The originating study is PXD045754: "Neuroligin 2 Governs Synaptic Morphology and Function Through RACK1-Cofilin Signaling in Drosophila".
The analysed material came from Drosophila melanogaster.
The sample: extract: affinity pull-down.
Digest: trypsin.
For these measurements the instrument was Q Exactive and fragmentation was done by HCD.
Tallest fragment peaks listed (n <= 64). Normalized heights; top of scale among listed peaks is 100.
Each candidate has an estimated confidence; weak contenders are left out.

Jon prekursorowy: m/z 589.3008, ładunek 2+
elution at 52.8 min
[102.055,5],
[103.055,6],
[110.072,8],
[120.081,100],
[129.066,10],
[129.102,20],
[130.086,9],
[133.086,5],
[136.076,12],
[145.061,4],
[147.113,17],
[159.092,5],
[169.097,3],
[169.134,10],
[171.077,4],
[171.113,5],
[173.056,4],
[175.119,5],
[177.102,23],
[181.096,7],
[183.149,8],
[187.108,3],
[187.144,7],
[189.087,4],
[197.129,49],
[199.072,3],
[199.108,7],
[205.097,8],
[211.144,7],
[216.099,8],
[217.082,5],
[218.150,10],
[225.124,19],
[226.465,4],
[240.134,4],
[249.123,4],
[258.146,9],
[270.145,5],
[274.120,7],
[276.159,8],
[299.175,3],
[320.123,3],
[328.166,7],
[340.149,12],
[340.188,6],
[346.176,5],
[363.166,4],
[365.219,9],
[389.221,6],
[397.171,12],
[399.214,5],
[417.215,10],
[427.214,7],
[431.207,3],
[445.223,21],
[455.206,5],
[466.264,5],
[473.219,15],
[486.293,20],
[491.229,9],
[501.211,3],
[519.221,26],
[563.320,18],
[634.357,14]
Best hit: [-17.0265]-QIDGFAPTFAK, probability 0.99
Mods: cyclisation to pyroglutamate on the N-terminus
Chemical formula: C56H80N12O16
Backbone bonds with an ion: 9 of 10
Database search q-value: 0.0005
Measured neutral mass: 1176.587 Da
Order not fixed by the main ion series: Q1-I2
Fragment matches: 147.113: y1 | 218.150: y2 | 365.219: y3 | 466.264: y4 | 563.320: y5 | 634.357: y6 | 225.124: b2 | 340.149: b3 | 397.171: b4 | 129.102: y1-H2O | 130.086: y1-NH3 | 197.129: a2 | 145.061: DG-CO internal | 169.097: AP internal | 171.113: PT-CO internal | 173.056: DG internal | 177.102: GF-CO internal | 181.096: PT-H2O internal | 199.108: PT internal | 205.097: GF internal | 249.123: TF internal | 270.145: APT internal | 320.123: DGF internal | 328.166: PTF-H2O internal | 346.176: PTF internal | 417.215: FAPT internal | 120.081: immonium F